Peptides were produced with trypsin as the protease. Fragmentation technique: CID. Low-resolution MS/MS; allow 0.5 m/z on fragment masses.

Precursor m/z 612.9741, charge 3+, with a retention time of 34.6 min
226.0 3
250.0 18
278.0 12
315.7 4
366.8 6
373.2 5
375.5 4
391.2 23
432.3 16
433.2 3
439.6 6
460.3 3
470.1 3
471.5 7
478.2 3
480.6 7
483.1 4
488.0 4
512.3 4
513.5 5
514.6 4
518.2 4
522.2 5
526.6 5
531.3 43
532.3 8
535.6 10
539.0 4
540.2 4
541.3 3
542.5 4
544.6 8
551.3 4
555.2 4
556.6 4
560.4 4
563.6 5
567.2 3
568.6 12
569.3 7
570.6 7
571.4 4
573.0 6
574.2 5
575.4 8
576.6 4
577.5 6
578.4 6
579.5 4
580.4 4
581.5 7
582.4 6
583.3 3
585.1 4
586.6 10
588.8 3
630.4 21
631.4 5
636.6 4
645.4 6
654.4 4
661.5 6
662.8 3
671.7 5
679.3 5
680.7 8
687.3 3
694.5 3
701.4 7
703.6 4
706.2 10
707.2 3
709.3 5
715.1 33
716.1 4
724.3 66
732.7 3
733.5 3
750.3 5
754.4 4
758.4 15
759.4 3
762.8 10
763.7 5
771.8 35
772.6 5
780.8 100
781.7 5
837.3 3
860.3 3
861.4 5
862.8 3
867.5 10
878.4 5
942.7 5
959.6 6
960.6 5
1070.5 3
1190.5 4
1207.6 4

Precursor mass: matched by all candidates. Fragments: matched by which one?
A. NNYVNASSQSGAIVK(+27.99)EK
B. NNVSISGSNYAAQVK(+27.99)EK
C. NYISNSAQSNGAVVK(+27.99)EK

Candidate C. Matches among the b and y ions: 7 for A, 7 for B and 21 for C.

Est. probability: 90%
Peak labels:
mz,ion
432.3,y3
531.3,y4
630.4,y5
701.4,y6
758.4,y7
680.7,y13++
724.3,y14++
780.8,y15++
278.0,b2
391.2,b3
478.2,b4
679.3,b6
750.3,b7
878.4,b8
568.6,b11++
1207.6,b12
715.1,y14-H2O++
373.2,b3-H2O
460.3,b4-H2O
250.0,a2
433.2,y3 13C
532.3,y4 13C
631.4,y5 13C
759.4,y7 13C